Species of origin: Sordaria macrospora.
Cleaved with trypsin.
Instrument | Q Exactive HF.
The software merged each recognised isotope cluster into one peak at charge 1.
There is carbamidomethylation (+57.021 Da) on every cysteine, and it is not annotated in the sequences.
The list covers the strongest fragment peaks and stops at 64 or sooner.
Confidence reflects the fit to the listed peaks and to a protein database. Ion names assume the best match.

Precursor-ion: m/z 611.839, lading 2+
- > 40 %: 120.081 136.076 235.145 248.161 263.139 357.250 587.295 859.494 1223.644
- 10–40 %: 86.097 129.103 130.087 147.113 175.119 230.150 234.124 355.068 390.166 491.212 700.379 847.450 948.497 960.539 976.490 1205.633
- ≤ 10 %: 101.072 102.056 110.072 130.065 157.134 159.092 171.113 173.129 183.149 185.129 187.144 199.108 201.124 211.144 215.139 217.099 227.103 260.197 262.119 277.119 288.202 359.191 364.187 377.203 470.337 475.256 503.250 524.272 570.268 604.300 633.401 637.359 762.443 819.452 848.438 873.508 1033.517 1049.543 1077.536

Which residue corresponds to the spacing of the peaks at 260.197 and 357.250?
A gap of 97.053 fits proline (P), residue mass 97.053.

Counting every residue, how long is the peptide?
It contains 10 residues.

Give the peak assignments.
147.113 = y1 +K, 260.197 = y2 +L, 357.250 = y3 +P, 470.337 = y4 +I, 633.401 = y5 +Y, 762.443 = y6 +E, 859.494 = y7 +P, 960.539 = y8 +T, 263.139 = b2 +YV, 364.187 = b3 +T, 129.103 = y1-H2O, 130.087 = y1-NH3, 235.145 = a2, 171.113 = TP-CO internal, 173.129 = VT-CO internal, 183.149 = IP-CO internal, 199.108 = TP internal, 201.124 = VT internal, 211.144 = IP internal, 227.103 = PE internal, 390.166 = PEY internal, 491.212 = TPEY internal, 503.250 = PEYI internal, 86.097 = imm(L/I), 102.056 = imm(E), 136.076 = imm(Y)

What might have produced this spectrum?
YVTPEYIPLK (high)

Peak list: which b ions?
b2 and b3.

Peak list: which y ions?
y1, y2, y3, y4, y5, y6, y7 and y8.